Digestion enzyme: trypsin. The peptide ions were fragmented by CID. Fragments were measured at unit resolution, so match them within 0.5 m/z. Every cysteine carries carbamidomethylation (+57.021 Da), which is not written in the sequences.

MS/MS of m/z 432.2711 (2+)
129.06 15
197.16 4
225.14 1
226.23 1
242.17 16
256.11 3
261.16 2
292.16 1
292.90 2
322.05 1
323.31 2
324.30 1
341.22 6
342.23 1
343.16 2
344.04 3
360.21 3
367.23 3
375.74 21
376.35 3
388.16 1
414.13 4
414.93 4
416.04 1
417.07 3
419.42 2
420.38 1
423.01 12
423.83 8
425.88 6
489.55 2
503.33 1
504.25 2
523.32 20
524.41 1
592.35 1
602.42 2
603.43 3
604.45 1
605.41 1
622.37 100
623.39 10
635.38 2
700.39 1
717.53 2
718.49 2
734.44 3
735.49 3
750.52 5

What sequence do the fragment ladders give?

With m/z 432.2711 and charge 2+, the precursor has a neutral mass of 862.528 Da.

With water plus a proton (19.018) as the starting point, the y ladder from the C-terminus reads:
y? 360.21: +341.19 = an open gap
y? 523.32: +163.11 = Y
y? 622.37: +99.05 = V
y? 750.52: +128.15 = K/Q
Going from the last y ion to the whole peptide (MH+): 113.01 = L/I

Stepping through the b ions from the N-terminus, beginning from a proton (1.007):
b2 242.17: +241.16 = perhaps K/Q + L/I (order unknown)
b3 341.22: +99.05 = V
b5 603.43: +262.21 = perhaps D + F, or D + M(+15.99), or M + M, or V + Y (order unknown)
b6 717.53: +114.10 = N
From the last b ion up to MH+ less water: 127.99 = K/Q

Between the cleavages of b 603.43 and y 360.21, by the precursor mass: 99.10 = V

The match is IKVYVNK (calculated mass 862.528 Da). The ladders do not distinguish L from I or K from Q.

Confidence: secure, 99%
Fragment ions:
m/z 129.06: y1-H2O+
m/z 242.17: b2+
m/z 323.31: b3-H2O+
m/z 341.22: b3+
m/z 343.16: y3-NH3+
m/z 360.21: y3+
m/z 375.74: y6++
m/z 423.01: precursor-H2O++
m/z 523.32: y4+
m/z 524.41: y4+ isotope
m/z 603.43: b5+
m/z 604.45: b5+ isotope
m/z 622.37: y5+
m/z 623.39: y5+ isotope
m/z 717.53: b6+
m/z 750.52: y6+